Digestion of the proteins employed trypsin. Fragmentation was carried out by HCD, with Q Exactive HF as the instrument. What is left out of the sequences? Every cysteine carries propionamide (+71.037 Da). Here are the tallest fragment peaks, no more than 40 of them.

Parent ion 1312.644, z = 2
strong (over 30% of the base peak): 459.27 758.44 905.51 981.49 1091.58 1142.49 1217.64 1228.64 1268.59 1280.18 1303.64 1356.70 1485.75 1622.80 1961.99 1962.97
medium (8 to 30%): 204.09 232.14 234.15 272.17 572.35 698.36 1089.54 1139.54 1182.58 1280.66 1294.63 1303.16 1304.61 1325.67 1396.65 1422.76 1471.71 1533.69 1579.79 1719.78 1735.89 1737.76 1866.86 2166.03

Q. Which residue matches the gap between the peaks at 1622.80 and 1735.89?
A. The difference is 113.09, which corresponds to leucine or isoleucine (L/I), residue mass 113.08.

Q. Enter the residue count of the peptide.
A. It has 21 residues.

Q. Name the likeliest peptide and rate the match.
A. {"IFGESEPEIHEQHWFWIGLNR": "99%"}

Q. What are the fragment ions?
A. 459.27 = y4, 572.35 = y5, 758.44 = y6, 905.51 = y7, 981.49 = y15^2, 1089.54 = y17^2, 1091.58 = y8, 1139.54 = b10, 1182.58 = y19^2, 1228.64 = y9, 1268.59 = b11, 1303.64 = parent-H2O^2, 1356.70 = y10, 1396.65 = b12, 1485.75 = y11, 1533.69 = b13, 1622.80 = y12, 1719.78 = b14, 1735.89 = y13, 1866.86 = b15, 1961.99 = y15, 2166.03 = b17